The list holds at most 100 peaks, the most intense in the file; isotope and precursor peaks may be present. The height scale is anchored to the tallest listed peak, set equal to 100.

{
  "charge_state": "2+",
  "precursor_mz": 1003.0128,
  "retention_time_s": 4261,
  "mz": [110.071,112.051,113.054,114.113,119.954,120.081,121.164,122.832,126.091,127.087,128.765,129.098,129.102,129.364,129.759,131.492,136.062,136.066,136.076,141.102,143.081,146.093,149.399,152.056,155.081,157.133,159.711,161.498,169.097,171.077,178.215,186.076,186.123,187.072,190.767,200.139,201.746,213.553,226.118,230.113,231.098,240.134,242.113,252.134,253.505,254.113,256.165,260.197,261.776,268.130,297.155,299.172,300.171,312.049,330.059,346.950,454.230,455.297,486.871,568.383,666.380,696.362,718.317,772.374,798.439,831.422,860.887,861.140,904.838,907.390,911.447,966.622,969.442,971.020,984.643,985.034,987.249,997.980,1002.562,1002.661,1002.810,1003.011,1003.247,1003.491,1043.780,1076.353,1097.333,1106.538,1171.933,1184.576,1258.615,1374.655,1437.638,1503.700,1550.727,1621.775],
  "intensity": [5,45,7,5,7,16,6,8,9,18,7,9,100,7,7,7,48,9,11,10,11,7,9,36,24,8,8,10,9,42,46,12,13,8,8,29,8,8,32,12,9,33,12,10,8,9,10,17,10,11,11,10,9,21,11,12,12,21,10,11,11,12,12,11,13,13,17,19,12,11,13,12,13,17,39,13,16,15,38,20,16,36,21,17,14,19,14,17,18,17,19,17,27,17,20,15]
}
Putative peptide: AIAKAIDDNM(ox)SLDEIEKL
Estimated probability: 0.90
Modifications: oxidation on M10; Monoisotopic mass: 2004.0085 Da; Bond coverage: 8 of 17; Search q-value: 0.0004; From protein: Carbamoyl-phosphate synthase [ammonia], mitochondrial (CPS1, P31327); Protein's organism: Homo sapiens; Observed mass: 2004.011 Da; Stretches of unproven order: A1-A3, N9-D13, I15-E16, K17-L18
Ion assignments: [(157.133, "a2+"), (256.165, "b3+"), (260.197, "y2+"), (455.297, "b5+"), (568.383, "b6+"), (666.380, "b7-NH3+"), (798.439, "b8+"), (971.020, "precursor-CH4SO++"), (1003.011, "precursor++"), (1258.615, "y11-CH4SO+"), (1374.655, "b13+"), (1437.638, "y12+"), (1503.700, "b14+"), (1550.727, "y13+"), (1621.775, "y14+")]

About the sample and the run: Sample from Homo sapiens. Recorded for this sample: extract: HLA-I bound peptides (immunoprecipitation). Protease: none. Spectra were recorded on Orbitrap Fusion Lumos using HCD fragmentation.